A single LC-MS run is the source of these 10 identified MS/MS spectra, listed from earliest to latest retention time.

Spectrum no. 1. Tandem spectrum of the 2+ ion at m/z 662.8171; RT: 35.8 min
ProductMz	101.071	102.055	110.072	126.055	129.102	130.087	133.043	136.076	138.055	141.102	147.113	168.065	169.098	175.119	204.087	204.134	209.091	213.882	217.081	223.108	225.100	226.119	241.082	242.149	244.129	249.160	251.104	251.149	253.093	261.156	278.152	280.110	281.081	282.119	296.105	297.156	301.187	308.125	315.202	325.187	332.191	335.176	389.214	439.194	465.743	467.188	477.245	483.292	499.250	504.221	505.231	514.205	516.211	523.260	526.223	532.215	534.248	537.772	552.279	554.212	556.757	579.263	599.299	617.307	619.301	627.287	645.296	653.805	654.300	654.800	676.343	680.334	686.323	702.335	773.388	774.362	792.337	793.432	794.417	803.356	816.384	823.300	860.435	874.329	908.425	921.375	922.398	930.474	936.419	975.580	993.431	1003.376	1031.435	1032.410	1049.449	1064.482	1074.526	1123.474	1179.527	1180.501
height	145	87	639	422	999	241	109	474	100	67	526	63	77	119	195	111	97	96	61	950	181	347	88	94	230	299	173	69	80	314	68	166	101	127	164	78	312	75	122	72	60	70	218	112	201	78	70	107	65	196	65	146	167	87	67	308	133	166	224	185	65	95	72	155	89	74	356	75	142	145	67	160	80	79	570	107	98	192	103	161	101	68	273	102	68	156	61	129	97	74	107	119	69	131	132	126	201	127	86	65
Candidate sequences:
  SYGSHLQYGANK (0.99)
Mods: none | Theoretical neutral mass: 1323.6208 Da | Explained intensity: 53% | From protein: Uncharacterized protein (DPMN_117003, A0A9D4KP16) | Protein positions: 695-706 | Stretches of unproven order: none
Matched peaks: 101.07 Q immonium; 110.07 H immonium; 129.10 y1-H2O; 130.09 y1-NH3; 136.08 Y immonium; 147.11 y1; 223.11 a2; 225.10 internal-SH; 242.15 internal-LQ; 244.13 y2-NH3; 251.10 b2; 251.15 internal-HL; 261.16 y2; 282.12 internal-GSH; 308.13 b3; 332.19 y3; 389.21 y4; 465.74 y8²⁺; 504.22 a5; 514.21 b5-H2O; 532.22 b5; 537.77 y10²⁺; 552.28 y5; 617.31 a6; 619.30 y11²⁺; 627.29 b6-H2O; 645.30 b6; 653.81 p-H2O²⁺; 654.30 p-NH3²⁺; 654.80 p-NH3²⁺ M+1; 680.33 y6; 793.43 y7; 908.43 a8; 930.47 y8; 936.42 b8; 993.43 b9; 1064.48 b10; 1074.53 y10

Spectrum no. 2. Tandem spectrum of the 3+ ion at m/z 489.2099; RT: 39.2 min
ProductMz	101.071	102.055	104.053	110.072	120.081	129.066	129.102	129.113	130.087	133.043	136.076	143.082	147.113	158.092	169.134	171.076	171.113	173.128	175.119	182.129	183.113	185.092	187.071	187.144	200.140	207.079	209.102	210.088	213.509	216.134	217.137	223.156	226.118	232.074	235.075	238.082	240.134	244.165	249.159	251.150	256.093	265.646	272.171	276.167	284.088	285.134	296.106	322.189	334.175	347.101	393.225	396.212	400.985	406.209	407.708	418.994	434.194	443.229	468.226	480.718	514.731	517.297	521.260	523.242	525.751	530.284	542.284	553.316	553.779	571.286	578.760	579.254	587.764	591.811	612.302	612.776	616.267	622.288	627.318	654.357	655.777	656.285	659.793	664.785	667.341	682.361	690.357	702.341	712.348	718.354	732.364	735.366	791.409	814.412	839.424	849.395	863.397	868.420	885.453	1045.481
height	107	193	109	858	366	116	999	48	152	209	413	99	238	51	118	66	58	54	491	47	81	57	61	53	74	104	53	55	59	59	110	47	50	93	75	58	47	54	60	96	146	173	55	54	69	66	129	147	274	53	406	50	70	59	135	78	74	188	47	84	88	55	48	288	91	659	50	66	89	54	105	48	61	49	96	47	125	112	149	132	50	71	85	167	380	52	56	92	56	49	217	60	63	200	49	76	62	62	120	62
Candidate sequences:
  M[Oxidation]SGEC[Carbamidomethyl]AFHHAFR (0.99)
Mods: oxidation on M1 and carbamidomethylation on C5 | Theoretical neutral mass: 1464.6027 Da | Explained intensity: 49% | From protein: Aldose 1-epimerase (DPMN_086920, A0A9D4KT75) | Protein positions: 243-254 | Stretches of unproven order: none
Matched peaks: 102.06 E immonium; 104.05 M immonium; 110.07 H immonium; 120.08 F immonium; 129.11 R immonium; 133.04 C(cam) immonium; 158.09 y1-NH3; 171.08 b2-CH4SO; 175.12 y1; 187.07 internal-GE; 207.08 a2; 209.10 internal-HA; 232.07 internal-C[Carbamidomethyl]A; 235.08 b2; 265.65 y4²⁺; 285.13 internal-FH; 322.19 y2; 334.18 y5²⁺; 347.10 internal-GEC[Carbamidomethyl]; 393.23 y3; 407.71 y6²⁺; 443.23 y7²⁺; 514.73 y8-NH3²⁺; 523.24 y8²⁺; 530.28 y4; 578.76 y9-H2O²⁺; 579.25 y9-NH3²⁺; 587.76 y9²⁺; 659.79 y11²⁺; 667.34 y5; 814.41 y6; 868.42 y7-NH3; 885.45 y7; 1045.48 y8

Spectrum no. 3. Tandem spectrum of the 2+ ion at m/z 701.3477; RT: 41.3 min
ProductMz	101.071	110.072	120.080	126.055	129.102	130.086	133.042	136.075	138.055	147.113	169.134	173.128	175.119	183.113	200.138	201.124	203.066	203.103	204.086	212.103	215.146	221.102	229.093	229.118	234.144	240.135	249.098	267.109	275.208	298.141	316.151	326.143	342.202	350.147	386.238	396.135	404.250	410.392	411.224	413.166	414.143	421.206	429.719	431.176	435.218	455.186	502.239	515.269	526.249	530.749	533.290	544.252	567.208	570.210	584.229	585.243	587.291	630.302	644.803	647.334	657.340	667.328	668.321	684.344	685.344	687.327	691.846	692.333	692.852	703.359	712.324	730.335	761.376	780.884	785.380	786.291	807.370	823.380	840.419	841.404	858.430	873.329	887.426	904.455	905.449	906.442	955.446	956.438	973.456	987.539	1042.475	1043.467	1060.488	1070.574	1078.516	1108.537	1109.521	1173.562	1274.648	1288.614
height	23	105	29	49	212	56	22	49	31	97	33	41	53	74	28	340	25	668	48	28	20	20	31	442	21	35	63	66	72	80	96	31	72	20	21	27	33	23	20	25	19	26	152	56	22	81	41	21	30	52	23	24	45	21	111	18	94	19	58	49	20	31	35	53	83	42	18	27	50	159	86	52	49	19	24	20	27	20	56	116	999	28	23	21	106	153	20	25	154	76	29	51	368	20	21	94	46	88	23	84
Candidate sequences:
  IDISDPNNEEKK (0.99)
Mods: none | Theoretical neutral mass: 1400.6783 Da | Explained intensity: 58% | From protein: Uncharacterized protein (DPMN_013181, A0A9D4N6X1) | Protein positions: 22-33 | Stretches of unproven order: none
Matched peaks: 129.10 y1-H2O; 130.09 y1-NH3; 147.11 y1; 201.12 a2; 203.07 internal-SD; 212.10 internal-PN; 229.09 internal-NN; 229.12 b2; 275.21 y2; 298.14 internal-DIS-H2O; 316.15 internal-DIS; 326.14 internal-PNN; 342.20 b3; 386.24 y3-H2O; 404.25 y3; 411.22 b4-H2O; 421.21 y7-NH3²⁺; 429.72 y7²⁺; 431.18 internal-DISD; 455.19 internal-PNNE; 526.25 b5-H2O; 530.75 y9²⁺; 533.29 y4; 584.23 internal-PNNEE; 587.29 y10²⁺; 630.30 y5-NH3; 644.80 y11²⁺; 647.33 y5; 712.32 internal-PNNEEK; 761.38 y6; 840.42 y7-H2O; 841.40 y7-NH3; 858.43 y7; 955.45 y8-H2O; 956.44 y8-NH3; 973.46 y8; 1042.48 y9-H2O; 1043.47 y9-NH3; 1060.49 y9; 1173.56 y10

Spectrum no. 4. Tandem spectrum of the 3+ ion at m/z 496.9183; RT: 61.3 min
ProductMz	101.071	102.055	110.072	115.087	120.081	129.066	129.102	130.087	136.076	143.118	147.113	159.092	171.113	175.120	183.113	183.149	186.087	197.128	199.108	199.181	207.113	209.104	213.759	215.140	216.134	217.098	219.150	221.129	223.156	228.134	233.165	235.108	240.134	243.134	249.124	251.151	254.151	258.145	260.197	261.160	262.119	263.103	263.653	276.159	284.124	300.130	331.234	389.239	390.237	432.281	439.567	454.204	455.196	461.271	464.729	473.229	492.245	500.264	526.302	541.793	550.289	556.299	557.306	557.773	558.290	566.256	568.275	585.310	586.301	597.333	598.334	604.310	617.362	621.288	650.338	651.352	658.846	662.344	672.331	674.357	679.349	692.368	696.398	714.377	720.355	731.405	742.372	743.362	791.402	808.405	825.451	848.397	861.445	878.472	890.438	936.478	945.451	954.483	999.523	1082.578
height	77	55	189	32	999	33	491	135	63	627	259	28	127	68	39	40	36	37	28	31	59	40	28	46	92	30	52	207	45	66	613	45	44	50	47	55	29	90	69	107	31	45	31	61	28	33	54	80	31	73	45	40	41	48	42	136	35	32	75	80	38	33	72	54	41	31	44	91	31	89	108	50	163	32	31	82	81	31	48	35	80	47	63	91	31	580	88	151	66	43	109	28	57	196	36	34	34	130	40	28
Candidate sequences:
  GAVFDSSNLHAGSVK (0.99)
Mods: none | Theoretical neutral mass: 1487.7369 Da | Explained intensity: 29% | From protein: VWFD domain-containing protein (DPMN_105036, A0A9D4H8U5) | Protein positions: 1822-1836 | Stretches of unproven order: G1-A2, N8-L9, G12-V14
Matched peaks: 101.07 a2; 110.07 H immonium; 120.08 F immonium; 129.07 b2; 129.10 y1-H2O; 130.09 y1-NH3; 147.11 y1; 228.13 b3; 390.24 y4; 461.27 y5; 500.26 y10²⁺; 557.77 y11²⁺; 598.33 y6; 672.33 y13-NH3²⁺; 825.45 y8; 999.52 y10
Probable co-eluting peptide: GLFSKEEVAHIEK (3+), giving 171.11 b2; 389.24 y3; 526.30 y4; 597.33 y5; 954.48 y8; 1082.58 y9

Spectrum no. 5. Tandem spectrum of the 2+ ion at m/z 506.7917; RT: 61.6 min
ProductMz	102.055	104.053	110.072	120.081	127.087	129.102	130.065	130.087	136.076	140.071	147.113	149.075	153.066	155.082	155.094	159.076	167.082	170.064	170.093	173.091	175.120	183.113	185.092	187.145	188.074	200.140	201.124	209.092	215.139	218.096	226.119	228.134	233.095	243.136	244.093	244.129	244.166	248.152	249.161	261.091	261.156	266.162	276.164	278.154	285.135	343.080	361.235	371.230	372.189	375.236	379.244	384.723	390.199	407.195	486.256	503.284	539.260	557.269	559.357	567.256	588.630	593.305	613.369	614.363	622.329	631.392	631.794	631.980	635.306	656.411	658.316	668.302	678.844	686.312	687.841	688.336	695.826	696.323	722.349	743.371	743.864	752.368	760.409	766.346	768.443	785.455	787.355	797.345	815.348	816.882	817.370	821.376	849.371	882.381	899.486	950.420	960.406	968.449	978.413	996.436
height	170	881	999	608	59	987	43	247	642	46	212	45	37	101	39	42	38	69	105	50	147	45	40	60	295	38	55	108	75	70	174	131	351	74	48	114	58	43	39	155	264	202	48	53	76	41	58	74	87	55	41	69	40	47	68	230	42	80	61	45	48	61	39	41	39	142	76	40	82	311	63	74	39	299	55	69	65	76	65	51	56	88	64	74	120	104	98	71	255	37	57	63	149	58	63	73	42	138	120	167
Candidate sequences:
  INEPALVTR (0.90)
Mods: none | Theoretical neutral mass: 1011.5713 Da | Explained intensity: 9% | From protein: Uncharacterized protein (DPMN_144867, A0A9D4F405) | Protein positions: 116-124 | Stretches of unproven order: A5-L6
Matched peaks: 102.06 E immonium; 175.12 y1; 200.14 a2; 228.13 b2; 276.16 y2; 375.24 y3; 559.36 y5; 656.41 y6; 785.46 y7; 899.49 y8

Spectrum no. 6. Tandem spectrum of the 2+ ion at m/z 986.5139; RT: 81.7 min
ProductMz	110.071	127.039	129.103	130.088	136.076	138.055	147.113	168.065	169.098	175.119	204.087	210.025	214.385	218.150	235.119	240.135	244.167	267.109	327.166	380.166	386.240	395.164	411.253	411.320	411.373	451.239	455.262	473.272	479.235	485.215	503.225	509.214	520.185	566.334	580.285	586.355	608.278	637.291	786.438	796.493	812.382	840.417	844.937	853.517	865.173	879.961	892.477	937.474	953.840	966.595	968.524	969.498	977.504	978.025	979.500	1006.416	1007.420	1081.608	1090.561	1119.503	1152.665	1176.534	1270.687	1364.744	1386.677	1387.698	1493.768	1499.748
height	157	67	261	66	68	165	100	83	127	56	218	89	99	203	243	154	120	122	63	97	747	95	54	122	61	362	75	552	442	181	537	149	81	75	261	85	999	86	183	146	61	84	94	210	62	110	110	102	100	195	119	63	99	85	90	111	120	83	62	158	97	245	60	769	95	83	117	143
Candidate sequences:
  VNAGHEPDADLGPLISPAAK (0.99)
Mods: none | Theoretical neutral mass: 1971.0062 Da | Explained intensity: 65% | From protein: methylmalonate-semialdehyde dehydrogenase (CoA acylating) (DPMN_094828, A0A9D4L5R8) | Protein positions: 333-352 | Stretches of unproven order: V1-N2, A3-H5, P7-D8, A9-D10, P17-A18
Matched peaks: 110.07 H immonium; 129.10 y1-H2O; 130.09 y1-NH3; 147.11 y1; 169.10 internal-PA; 218.15 y2; 240.14 internal-PAA; 267.11 internal-HE; 327.17 internal-SPAA; 380.17 internal-NAGH; 386.24 y4; 451.24 a5; 455.26 y5-H2O; 473.27 y5; 479.24 b5; 580.29 a6; 586.36 y6; 608.28 b6; 637.29 b13²⁺; 796.49 y8; 853.52 y9; 879.96 y18²⁺; 966.60 y10; 977.50 p-H2O²⁺; 1006.42 b10; 1007.42 b10 M+1; 1119.50 b11; 1152.67 y12; 1176.53 b12; 1364.74 y14; 1386.68 b14; 1493.77 y15; 1499.75 b15

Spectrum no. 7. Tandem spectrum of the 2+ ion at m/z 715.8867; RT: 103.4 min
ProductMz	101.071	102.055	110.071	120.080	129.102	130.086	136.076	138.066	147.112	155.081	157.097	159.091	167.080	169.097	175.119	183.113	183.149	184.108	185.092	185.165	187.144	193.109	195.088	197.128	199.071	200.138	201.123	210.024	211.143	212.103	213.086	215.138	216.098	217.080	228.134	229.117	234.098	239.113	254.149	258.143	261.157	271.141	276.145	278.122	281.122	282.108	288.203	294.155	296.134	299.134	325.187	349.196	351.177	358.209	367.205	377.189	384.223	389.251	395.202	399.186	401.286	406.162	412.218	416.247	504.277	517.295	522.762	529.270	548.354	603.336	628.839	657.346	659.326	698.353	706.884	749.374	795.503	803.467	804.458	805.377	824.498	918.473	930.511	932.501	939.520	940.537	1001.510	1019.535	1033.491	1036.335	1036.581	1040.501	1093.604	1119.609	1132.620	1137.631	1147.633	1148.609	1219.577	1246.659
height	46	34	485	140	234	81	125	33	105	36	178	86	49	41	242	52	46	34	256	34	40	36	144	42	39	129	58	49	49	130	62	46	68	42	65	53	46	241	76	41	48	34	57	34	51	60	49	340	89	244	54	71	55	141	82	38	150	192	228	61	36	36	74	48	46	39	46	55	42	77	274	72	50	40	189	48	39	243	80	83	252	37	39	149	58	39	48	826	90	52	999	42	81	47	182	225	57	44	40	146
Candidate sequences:
  VGHTPDYIFLLR (0.90)
Mods: none | Theoretical neutral mass: 1429.7718 Da | Explained intensity: 41% | From protein: Clathrin heavy chain linker core motif domain-containing protein (DPMN_010658, A0A9D4N2N6) | Protein positions: 517-528 | Stretches of unproven order: V1-G2, Y7-I8
Matched peaks: 110.07 H immonium; 120.08 F immonium; 129.10 a2; 136.08 Y immonium; 157.10 b2; 175.12 y1; 276.15 b3-H2O; 278.12 internal-GHT-H2O; 288.20 y2; 294.16 b3; 296.13 internal-GHT; 367.21 a4; 377.19 b4-H2O; 395.20 b4; 401.29 y3; 548.35 y4; 628.84 b11²⁺; 657.35 y11-H2O²⁺; 706.88 p-H2O²⁺; 824.50 y6; 939.52 y7; 1036.58 y8; 1119.61 y9-H2O; 1137.63 y9

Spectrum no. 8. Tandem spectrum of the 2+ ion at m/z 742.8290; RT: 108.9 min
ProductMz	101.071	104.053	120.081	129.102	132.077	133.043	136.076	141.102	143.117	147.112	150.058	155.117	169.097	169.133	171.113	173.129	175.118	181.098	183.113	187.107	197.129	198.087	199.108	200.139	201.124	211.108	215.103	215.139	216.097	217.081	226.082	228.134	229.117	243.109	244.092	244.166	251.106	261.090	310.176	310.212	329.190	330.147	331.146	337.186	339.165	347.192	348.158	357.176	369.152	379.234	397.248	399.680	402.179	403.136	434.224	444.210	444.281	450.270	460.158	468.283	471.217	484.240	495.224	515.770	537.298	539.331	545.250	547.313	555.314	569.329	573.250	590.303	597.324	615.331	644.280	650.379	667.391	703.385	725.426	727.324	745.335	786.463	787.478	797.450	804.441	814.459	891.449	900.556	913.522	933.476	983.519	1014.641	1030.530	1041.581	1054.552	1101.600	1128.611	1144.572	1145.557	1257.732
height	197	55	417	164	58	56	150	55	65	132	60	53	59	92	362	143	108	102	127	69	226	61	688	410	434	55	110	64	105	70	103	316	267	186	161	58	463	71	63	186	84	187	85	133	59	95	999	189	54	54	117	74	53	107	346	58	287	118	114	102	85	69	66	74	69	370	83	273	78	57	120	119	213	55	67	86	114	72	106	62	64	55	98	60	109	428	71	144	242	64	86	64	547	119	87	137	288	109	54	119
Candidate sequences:
  NQC[Carbamidomethyl]GIATASSFPTM (0.99)
Mods: carbamidomethylation on C3 | Theoretical neutral mass: 1483.6436 Da | Explained intensity: 23% | From protein: Peptidase C1A papain C-terminal domain-containing protein (DPMN_033259, A0A9D4M5E5) | Protein positions: 189-202 | Stretches of unproven order: N1-Q2, A8-S10
Matched peaks: 101.07 Q immonium; 104.05 M immonium; 120.08 F immonium; 133.04 C(cam) immonium; 150.06 y1; 226.08 b2-NH3; 243.11 b2; 251.11 y2; 330.15 y3-H2O; 348.16 y3; 402.18 internal-C[Carbamidomethyl]GIA; 403.14 b3; 460.16 b4; 495.22 y4; 545.25 a5; 573.25 b5; 644.28 b6; 727.32 b7-H2O; 745.34 b7

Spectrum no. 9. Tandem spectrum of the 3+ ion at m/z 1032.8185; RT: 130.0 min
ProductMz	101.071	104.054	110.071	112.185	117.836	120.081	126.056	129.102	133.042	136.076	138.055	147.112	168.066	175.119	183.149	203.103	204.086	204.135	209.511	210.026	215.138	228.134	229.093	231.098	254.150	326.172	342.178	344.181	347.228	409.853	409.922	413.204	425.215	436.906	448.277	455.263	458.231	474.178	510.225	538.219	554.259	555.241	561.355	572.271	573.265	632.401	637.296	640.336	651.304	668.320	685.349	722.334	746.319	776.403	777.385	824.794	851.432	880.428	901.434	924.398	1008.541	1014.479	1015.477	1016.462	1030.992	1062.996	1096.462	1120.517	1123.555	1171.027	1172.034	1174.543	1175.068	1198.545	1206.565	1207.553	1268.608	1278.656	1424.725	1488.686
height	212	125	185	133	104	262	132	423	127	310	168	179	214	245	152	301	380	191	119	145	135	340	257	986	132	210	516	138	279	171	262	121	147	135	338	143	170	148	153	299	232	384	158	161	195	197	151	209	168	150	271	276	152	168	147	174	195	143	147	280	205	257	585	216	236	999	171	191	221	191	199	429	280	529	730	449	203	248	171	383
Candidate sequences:
  TELNNIATDPDSTHVYMADNFDALTSLK (0.99)
Mods: none | Theoretical neutral mass: 3095.4394 Da | Explained intensity: 52% | From protein: Uncharacterized protein (DPMN_176532, A0A9D4E9N2) | Protein positions: 651-678 | Stretches of unproven order: T1-E2, D11-V15, Y16-A18, N20-D22, S26-L27
Matched peaks: 104.05 M immonium; 110.07 H immonium; 120.08 F immonium; 129.10 y1-H2O; 136.08 Y immonium; 147.11 y1; 203.10 a2; 215.14 internal-LT; 228.13 internal-LN; 229.09 internal-NN; 231.10 b2; 326.17 b3-H2O; 342.18 internal-LNN; 344.18 b3; 347.23 y3; 425.22 internal-STHV; 448.28 y4; 455.26 internal-LNNI; 458.23 b4; 554.26 b5-H2O; 555.24 b5-NH3; 561.36 y5; 572.27 b5; 632.40 y6; 637.30 internal-PDSTHV; 668.32 b6-NH3; 685.35 b6; 1008.54 y9; 1014.48 y18²⁺; 1063.00 y19²⁺; 1120.52 y20²⁺; 1123.56 y10; 1171.03 y21²⁺; 1206.57 y22²⁺; 1488.69 y13

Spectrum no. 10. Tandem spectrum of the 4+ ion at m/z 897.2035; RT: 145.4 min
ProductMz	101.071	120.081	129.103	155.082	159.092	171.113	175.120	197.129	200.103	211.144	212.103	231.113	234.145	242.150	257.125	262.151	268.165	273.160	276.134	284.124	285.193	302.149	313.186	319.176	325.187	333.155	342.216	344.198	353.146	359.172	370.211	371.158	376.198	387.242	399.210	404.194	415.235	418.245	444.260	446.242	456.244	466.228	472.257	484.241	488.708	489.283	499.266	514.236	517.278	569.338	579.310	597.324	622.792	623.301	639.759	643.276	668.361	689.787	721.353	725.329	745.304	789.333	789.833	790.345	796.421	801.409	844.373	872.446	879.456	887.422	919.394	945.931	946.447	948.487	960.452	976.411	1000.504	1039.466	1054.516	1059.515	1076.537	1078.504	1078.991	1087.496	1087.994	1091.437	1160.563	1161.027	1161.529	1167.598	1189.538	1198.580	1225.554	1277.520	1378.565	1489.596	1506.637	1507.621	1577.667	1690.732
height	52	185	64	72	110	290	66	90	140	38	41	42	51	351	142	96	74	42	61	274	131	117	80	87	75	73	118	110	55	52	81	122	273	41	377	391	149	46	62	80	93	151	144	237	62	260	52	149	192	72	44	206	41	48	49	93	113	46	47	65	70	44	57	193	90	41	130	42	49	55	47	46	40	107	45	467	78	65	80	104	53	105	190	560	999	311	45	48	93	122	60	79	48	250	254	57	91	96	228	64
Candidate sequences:
  LC[Carbamidomethyl]NYHGVPLIPFGSGTGLEGGVNAVQGGLC[Carbamidomethyl]LDVSK (0.90)
Mods: carbamidomethylation on C2 and carbamidomethylation on C30 | Theoretical neutral mass: 3584.7756 Da | Explained intensity: 11% | From protein: Probable D-lactate dehydrogenase, mitochondrial (DPMN_171111, A0A9D4IDV7) | Protein positions: 70-104 | Stretches of unproven order: L1-G6, P8-L9, P11-G13, S14-V25, G28-L29, C30-V33, S34-K35
Matched peaks: 101.07 Q immonium; 120.08 F immonium; 129.10 y1-H2O; 234.15 y2; 446.24 y8²⁺; 466.23 y9-NH3²⁺; 579.31 y11-H2O²⁺; 721.35 y6; 745.30 b6; 844.37 b7; 948.49 y9; 1054.52 b9; 1059.52 y22²⁺; 1076.54 y10; 1167.60 b10

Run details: The material is from Dreissena rostriformis bugensis. Quagga mussels (Dreissena bugensis) were exposed for nine days to microplastic particles of polyamide, polyethylene terephthalate, polystyrene or polylactic acid, or to ground mussel shell as a natural particle control. Behaviour, antioxidant enzyme activity and the digestive gland proteome were compared between exposure groups. Conditions of this sample: material: digestive gland. Enzymatic digestion was performed using trypsin. The peptides were measured on Q Exactive HF-X.